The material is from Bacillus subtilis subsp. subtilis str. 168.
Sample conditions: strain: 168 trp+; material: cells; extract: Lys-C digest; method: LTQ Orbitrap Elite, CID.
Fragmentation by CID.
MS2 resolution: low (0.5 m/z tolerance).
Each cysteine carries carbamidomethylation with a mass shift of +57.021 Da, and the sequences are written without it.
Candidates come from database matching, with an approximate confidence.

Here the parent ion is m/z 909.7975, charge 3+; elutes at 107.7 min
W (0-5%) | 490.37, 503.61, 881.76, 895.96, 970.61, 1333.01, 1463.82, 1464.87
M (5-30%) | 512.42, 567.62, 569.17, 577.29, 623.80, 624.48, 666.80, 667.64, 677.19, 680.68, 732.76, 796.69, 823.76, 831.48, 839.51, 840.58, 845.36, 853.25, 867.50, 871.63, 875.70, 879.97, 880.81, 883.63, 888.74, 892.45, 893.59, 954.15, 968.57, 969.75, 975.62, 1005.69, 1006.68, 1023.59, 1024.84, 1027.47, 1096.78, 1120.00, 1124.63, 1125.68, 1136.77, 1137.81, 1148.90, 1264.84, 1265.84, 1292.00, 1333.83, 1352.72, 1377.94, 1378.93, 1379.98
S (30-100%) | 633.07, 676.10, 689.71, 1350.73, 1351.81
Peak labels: 490.37 = y5, 512.42 = b10^2, 633.07 = b12^2, 676.10 = y13^2, 680.68 = b13-H2O^2, 689.71 = b13^2, 732.76 = y14^2, 796.69 = y15^2, 839.51 = y8, 840.58 = y8 13C, 853.25 = y16^2, 871.63 = b17-H2O^2, 880.81 = b17^2, 968.57 = y9, 969.75 = y9 13C, 1005.69 = b10-H2O, 1023.59 = b10, 1124.63 = y11, 1125.68 = y11 13C, 1136.77 = b11, 1137.81 = b11 13C, 1264.84 = b12, 1265.84 = b12 13C, 1350.73 = y13, 1351.81 = y13 13C, 1377.94 = b13, 1378.93 = b13 13C, 1463.82 = y14, 1464.87 = y14 13C
Top hit: SEVLHSGISIIQIPEGVEYGEGNTAK (probable, 90%)
Modified residues: none; Chemical formula: C119H191N31O42; Monoisotopic mass: 2726.3763 Da; Protein: Mannitol-specific phosphotransferase enzyme IIA component (mtlF, C0H3V2); Protein's organism: Bacillus subtilis; Residues whose order the peaks leave open: S1-I10, P14-E15, G16-V17, Y19-E21, G22-K26